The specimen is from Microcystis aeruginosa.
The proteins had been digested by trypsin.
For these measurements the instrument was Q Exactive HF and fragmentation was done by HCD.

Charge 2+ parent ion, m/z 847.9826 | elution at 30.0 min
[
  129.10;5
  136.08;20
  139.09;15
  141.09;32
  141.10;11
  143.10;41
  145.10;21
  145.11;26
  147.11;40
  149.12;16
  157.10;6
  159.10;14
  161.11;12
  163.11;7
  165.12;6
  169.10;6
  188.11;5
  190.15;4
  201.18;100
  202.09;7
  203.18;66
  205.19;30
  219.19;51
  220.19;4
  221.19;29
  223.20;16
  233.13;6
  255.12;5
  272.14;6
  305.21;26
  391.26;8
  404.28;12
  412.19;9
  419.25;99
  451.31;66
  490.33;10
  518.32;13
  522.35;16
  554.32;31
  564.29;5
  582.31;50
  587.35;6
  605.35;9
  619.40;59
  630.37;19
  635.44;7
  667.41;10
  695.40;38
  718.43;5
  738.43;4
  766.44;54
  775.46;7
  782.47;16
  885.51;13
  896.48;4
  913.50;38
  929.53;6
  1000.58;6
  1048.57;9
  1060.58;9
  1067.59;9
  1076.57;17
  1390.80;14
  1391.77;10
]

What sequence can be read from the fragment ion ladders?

Taking the precursor at m/z 847.9826 with its charge of 2+, we get a neutral mass of 1693.951 Da.

y ladder from the C-terminus, baseline water + proton = 19.018:
y1 451.31: +432.29 = K(+304.21)
y2 522.35: +71.04 = A
y3 619.40: +97.05 = P
y4 782.47: +163.07 = Y
y5 929.53: +147.06 = F
Step from the last y ion to MH+: 765.43 = an unread stretch

b ions, from the N-terminus, starting at a proton (1.007):
b1 419.25: +418.24 = N with the terminal +304.21
b2 582.31: +163.06 = Y
b3 695.40: +113.09 = L/I
b4 766.44: +71.04 = A
b5 913.50: +147.06 = F
b6 1076.57: +163.07 = Y
Remaining mass between the last b ion and MH+ - H2O: 600.38 = an unread stretch

The peptide comes out as [iTRAQ8plex]-NYLAFYPAK[iTRAQ8plex], calculated mass 1693.965 Da. The ladders do not distinguish L from I.

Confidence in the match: high
Matched peaks:
- immonium Y, 136.08
- internal-PA-CO, 141.10
- internal-PA, 169.10
- intact tag, 305.21
- a1, 391.26
- b1, 419.25
- y1, 451.31
- y2, 522.35
- a2, 554.32
- b2, 582.31
- y3, 619.40
- a3, 667.41
- b3, 695.40
- b4, 766.44
- y4, 782.47
- a5, 885.51
- b5-NH3, 896.48
- b5, 913.50
- y5, 929.53
- a6, 1048.57
- b6, 1076.57